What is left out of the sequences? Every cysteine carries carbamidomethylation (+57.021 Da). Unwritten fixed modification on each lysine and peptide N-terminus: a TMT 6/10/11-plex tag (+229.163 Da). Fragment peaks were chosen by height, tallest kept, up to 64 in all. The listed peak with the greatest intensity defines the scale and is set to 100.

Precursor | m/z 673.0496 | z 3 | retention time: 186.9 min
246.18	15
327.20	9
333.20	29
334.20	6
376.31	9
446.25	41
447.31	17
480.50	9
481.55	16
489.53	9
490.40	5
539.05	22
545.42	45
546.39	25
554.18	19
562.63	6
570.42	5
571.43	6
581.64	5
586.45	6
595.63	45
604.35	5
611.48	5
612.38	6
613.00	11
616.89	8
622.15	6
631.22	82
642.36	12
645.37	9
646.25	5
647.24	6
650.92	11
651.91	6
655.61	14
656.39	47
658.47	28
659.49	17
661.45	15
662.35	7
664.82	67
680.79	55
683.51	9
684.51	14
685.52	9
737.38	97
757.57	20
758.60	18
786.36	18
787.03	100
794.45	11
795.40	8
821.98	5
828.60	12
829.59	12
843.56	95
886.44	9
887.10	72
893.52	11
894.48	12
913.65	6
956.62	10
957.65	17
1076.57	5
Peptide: M[Oxidation]IGGASQADLAVLVISAR (90%)
Formula: C84[13C]4H154N23[15N]O27S; Monoisotopic mass: 2016.1241 Da; Bonds covered: 9 of 17; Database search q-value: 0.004; Neutral mass: 2016.127 Da; Residues whose order the peaks leave open: M1-G4, A5-D9, A17-R18
Annotated peaks: 246.18 -> y2, 333.20 -> y3, 446.25 -> y4, 539.05 -> b9 2+, 545.42 -> y5, 595.63 -> b10 2+, 604.35 -> b4, 631.22 -> b11 2+, 658.47 -> y6, 680.79 -> b12 2+, 737.38 -> b13 2+, 757.57 -> y7, 786.36 -> b14 2+, 828.60 -> y8, 886.44 -> b16 2+, 1076.57 -> b9

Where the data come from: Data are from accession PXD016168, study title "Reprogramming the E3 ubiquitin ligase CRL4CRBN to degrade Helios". The sample comes from Homo sapiens. Urea lysis, reduction/alkylation, methanol/chloroform precipitation, LysC/trypsin digestion, TMT 11-plex labelling, high-pH reversed-phase fractionation into 24 pooled fractions; nanoLC 190 min gradient on Orbitrap Fusion Lumos. Recorded for this sample: run type: fraction series; strain: Jurkat; material: cells; health: T-cell acute lymphoblastic leukemia cell line; time: 4 hours; tmt channels: vehicle (DMSO) x3, ALV1 1 µM, ALV2 1 µM; fraction: 24. Enzymatic digestion was performed using trypsin. Measured on Orbitrap Fusion Lumos (CID). Fragment tolerance: 0.5 m/z.